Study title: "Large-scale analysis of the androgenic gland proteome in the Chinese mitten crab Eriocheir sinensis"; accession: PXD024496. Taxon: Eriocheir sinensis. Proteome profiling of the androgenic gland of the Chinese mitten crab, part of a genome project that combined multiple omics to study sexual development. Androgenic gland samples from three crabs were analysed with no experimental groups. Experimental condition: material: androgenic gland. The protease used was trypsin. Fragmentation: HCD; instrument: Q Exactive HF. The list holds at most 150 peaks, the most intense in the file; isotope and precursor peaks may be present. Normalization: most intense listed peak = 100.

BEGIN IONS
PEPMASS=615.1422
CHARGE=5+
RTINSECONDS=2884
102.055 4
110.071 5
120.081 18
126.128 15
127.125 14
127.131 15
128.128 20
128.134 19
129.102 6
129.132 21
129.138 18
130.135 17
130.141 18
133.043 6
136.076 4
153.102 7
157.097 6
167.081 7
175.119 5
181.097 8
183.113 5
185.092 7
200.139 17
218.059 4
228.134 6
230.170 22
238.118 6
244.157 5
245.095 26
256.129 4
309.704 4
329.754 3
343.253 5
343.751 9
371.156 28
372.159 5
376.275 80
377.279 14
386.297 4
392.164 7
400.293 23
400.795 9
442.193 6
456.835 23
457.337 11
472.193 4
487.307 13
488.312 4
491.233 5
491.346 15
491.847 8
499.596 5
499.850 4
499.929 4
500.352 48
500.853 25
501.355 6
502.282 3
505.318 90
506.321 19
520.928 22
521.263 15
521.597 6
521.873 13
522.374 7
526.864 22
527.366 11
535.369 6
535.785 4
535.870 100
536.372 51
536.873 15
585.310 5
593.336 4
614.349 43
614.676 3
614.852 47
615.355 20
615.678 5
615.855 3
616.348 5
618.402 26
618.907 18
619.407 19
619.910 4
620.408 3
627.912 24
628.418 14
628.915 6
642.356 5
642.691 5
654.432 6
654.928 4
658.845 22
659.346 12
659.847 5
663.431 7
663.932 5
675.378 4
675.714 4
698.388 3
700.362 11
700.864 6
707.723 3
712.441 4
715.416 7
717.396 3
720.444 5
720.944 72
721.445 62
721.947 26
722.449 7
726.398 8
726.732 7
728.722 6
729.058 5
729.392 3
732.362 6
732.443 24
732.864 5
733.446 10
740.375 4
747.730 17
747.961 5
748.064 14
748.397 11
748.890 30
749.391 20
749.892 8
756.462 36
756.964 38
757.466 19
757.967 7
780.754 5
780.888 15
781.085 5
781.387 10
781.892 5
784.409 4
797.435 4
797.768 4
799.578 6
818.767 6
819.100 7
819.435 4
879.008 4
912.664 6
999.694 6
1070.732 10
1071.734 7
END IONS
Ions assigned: nothing assigned
Likeliest peptide: no reliable match
Neutral mass: 3070.675 Da